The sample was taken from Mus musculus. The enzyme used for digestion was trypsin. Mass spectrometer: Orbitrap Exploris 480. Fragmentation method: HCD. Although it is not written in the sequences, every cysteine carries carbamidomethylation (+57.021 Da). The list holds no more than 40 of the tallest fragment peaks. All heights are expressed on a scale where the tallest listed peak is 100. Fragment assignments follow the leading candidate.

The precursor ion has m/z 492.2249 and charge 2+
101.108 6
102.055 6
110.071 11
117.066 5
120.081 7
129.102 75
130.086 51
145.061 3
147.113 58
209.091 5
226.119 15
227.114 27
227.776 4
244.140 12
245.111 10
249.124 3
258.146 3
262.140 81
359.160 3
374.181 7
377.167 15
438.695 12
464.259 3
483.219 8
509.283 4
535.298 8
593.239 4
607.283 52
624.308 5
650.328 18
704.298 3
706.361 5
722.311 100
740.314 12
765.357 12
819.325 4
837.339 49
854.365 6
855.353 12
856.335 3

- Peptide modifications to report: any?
  No, there is none to report.

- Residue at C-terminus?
  Lysine [K].

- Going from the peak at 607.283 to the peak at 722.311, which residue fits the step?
  For a gap of 115.028, the match is aspartate (D), with residue mass 115.027.

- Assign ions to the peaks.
  147.113  y1
262.140  y2
377.167  y3
593.239  y5
740.314  y6
244.140  b2
607.283  b5
722.311  b6
837.339  b7
129.102  y1-H2O
130.086  y1-NH3
245.111  y2-NH3
359.160  y3-H2O
227.114  b2-NH3
374.181  b3-NH3
704.298  b6-H2O
819.325  b7-H2O
483.219  parent-H2O^2+
249.124  int FT
101.108  imm(K)
120.081  imm(F)

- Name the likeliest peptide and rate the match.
  SRFTDDDK
Reliability: 99%

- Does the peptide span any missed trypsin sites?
  Missed cleavage count: 1; located after R2.

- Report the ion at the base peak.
  For m/z 722.311, the assignment is b6: the first 6 residues (SRFTDD), charge 1+.